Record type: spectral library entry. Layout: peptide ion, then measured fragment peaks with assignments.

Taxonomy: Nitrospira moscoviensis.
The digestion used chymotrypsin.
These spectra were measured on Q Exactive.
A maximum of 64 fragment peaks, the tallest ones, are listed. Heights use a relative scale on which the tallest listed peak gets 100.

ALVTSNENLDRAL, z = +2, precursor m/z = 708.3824
- (102.056,2%) imm E
- (110.072,4%)
- (120.081,2%)
- (128.107,4%)
- (129.103,8%)
- (130.050,4%)
- (132.102,4%) y1+
- (136.076,3%)
- (147.077,4%)
- (157.134,79%) a2+
- (161.092,3%) internal-TS-CO
- (171.077,3%) internal-TS-H2O
- (173.129,10%) internal-VT-CO
- (183.113,5%) internal-VT-H2O
- (185.129,100%) b2+
- (189.087,2%) internal-TS
- (201.124,18%) internal-VT
- (202.083,3%) internal-SN
- (205.098,2%)
- (213.160,4%) internal-LV
- (216.098,2%) internal-NE-CO
- (231.098,30%)
- (239.176,8%)
- (244.093,5%) internal-NE
- (248.124,2%)
- (270.145,3%)
- (284.197,14%) b3+
- (302.151,9%)
- (314.207,2%) internal-LVT
- (330.167,2%)
- (342.215,2%) y3-NH3+
- (359.241,26%) y3+
- (367.236,2%) b4-H2O+
- (385.247,5%) b4+
- (432.172,2%) internal-TSNE
- (474.268,14%) y4+
- (499.260,2%) internal-NLDR
- (587.352,9%) y5+
- (701.396,21%) y6+
- (812.438,4%)
- (813.429,2%)
- (829.379,2%)
- (830.439,12%) y7+
- (874.409,3%)
- (927.453,3%) y8-NH3+
- (930.424,3%)
- (938.585,3%)
- (944.481,19%) y8+
- (987.497,3%)
- (1001.463,2%)
- (1013.506,2%) y9-H2O+
- (1014.492,4%) y9-NH3+
- (1019.474,2%)
- (1031.513,35%) y9+
- (1085.556,2%)
- (1086.569,3%)
- (1088.533,4%)
- (1097.531,2%)
- (1114.549,4%) y10-H2O+
- (1115.545,6%) y10-NH3+
- (1132.561,54%) y10+
- (1213.609,2%) b11+
- (1214.620,2%) b11+ iso1
- (1231.632,14%) y11+
Confidence in the match: near certain, 99%